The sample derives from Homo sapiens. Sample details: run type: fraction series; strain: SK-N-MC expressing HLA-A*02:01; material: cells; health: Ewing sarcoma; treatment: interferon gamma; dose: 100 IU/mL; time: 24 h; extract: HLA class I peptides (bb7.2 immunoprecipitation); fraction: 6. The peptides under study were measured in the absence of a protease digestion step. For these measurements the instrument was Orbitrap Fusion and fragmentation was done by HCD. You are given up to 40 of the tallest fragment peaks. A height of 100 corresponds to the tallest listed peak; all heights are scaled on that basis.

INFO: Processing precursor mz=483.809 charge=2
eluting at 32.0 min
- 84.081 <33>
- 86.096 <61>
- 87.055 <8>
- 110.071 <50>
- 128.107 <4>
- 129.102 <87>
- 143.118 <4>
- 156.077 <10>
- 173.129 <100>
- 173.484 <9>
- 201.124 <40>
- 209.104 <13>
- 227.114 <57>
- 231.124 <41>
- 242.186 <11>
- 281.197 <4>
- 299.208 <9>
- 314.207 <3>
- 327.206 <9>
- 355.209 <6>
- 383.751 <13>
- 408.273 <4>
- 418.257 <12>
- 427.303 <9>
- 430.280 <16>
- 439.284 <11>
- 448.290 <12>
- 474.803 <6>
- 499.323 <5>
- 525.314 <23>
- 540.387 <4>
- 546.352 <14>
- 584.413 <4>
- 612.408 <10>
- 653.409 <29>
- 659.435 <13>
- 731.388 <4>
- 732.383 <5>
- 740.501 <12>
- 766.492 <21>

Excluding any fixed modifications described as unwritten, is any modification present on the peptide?
No, none to report.

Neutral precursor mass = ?
First m/z − 1.00728, then × 2: 965.603 Da.

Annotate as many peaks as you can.
a2 = 173.13, immonium L/I = 86.10, y2 = 227.11, immonium H = 110.07, b2 = 201.12, immonium K-NH3 = 84.08, y6 = 653.41, y5 = 525.31, y7 = 766.49, b8-H2O++ = 430.28, y2-H2O = 209.10, y7++ = 383.75, b7 = 740.50, b8++ = 439.28, int LK = 242.19, b6 = 612.41, int KGLK = 427.30, y6++ = 327.21, int LKG = 299.21, y3 = 355.21, precursor-H2O++ = 474.80, b5 = 499.32, a6 = 584.41, b3 = 314.21

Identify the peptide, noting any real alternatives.
#1 SLLKGLKHA, near certain

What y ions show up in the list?
y2, y3, y5, y6 and y7.

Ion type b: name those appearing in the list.
b2, b3, b5, b6, b7 and b8.